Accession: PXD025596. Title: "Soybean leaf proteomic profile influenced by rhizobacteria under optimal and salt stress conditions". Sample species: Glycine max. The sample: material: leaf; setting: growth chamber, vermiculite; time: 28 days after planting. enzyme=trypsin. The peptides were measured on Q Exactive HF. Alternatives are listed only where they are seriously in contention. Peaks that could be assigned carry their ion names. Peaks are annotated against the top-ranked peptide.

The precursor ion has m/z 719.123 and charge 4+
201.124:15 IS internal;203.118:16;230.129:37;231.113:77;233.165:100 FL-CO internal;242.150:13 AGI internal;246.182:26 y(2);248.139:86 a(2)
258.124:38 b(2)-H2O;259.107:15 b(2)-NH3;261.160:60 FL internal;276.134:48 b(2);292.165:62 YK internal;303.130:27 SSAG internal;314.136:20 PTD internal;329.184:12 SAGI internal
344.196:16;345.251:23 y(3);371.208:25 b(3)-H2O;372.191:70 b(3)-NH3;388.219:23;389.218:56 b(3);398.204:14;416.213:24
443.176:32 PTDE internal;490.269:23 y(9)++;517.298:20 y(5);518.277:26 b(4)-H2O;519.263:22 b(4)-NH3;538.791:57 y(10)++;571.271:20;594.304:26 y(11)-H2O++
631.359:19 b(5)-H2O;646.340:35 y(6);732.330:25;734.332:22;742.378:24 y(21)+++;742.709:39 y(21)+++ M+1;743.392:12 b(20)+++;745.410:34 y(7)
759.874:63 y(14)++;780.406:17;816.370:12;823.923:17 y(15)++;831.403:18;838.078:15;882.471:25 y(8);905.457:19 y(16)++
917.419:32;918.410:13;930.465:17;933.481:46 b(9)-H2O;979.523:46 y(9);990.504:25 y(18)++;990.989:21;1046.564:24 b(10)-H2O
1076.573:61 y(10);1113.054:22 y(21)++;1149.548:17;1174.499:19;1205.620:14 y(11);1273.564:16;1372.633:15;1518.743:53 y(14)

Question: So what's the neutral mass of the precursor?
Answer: The expression (m/z − 1.00728) × 4 evaluates to 2872.463 Da.

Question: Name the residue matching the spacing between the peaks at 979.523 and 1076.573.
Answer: They sit 97.050 apart, and that matches proline (P) (residue mass 97.053).

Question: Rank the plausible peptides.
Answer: QFLFISSAGIYKPTDEPPHVEGDVVK 99%